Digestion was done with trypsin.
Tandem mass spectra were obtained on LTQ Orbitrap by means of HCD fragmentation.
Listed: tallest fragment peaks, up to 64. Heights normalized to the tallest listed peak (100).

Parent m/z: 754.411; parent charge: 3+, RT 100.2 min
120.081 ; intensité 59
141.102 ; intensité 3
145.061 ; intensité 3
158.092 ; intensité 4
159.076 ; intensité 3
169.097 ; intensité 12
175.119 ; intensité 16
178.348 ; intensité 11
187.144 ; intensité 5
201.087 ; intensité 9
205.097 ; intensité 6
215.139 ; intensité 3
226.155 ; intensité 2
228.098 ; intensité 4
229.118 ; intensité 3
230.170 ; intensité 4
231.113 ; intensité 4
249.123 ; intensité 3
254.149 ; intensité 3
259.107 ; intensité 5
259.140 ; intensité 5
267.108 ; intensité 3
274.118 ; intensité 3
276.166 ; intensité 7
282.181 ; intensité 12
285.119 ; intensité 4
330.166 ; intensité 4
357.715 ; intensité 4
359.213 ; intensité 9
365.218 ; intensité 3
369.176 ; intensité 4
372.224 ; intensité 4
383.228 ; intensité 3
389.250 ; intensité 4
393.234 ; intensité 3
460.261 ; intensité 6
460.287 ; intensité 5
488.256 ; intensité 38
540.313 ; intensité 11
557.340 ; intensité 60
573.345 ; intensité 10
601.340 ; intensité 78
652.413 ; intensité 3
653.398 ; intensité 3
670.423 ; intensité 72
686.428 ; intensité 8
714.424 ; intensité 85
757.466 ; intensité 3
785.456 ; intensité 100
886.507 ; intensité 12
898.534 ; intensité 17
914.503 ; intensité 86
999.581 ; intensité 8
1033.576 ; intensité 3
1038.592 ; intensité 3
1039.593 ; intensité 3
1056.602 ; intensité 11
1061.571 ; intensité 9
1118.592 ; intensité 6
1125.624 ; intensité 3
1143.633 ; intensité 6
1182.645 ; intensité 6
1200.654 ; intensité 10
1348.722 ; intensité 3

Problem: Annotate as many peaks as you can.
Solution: imm(F) at 120.081; internal PA-CO at 141.102; internal GS at 145.061; y(1)-NH3 at 158.092; internal GT at 159.076; internal PA at 169.097; y(1) at 175.119; internal TL-CO at 187.144; internal AE at 201.087; internal FG at 205.097; internal TL at 215.139; internal LD at 229.118; cleaved tag at 230.170; y(2)-NH3 at 259.140; y(2) at 276.166; internal LPA at 282.181; internal TLD at 330.166; b(1) at 359.213; y(3)-NH3 at 372.224; internal PALT at 383.228; y(3) at 389.250; a(2) at 460.261; y(4) at 460.287; b(2) at 488.256; y(5)-NH3 at 540.313; y(5) at 557.340; a(3) at 573.345; b(3) at 601.340; y(6)-H2O at 652.413; y(6)-NH3 at 653.398; y(6) at 670.423; a(4) at 686.428; b(4) at 714.424; a(5) at 757.466; b(5) at 785.456; a(6) at 886.507; y(8) at 898.534; b(6) at 914.503; y(9) at 999.581; a(7) at 1033.576; y(10)-H2O at 1038.592; y(10)-H2O+i at 1039.593; y(10) at 1056.602; b(7) at 1061.571; b(8) at 1118.592; y(11)-H2O at 1125.624; y(11) at 1143.633; y(12)-H2O at 1182.645; y(12) at 1200.654

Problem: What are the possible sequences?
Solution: [TMT6plex]-EELLAEFGSGTLDLPALTR
Chance of being right: 99%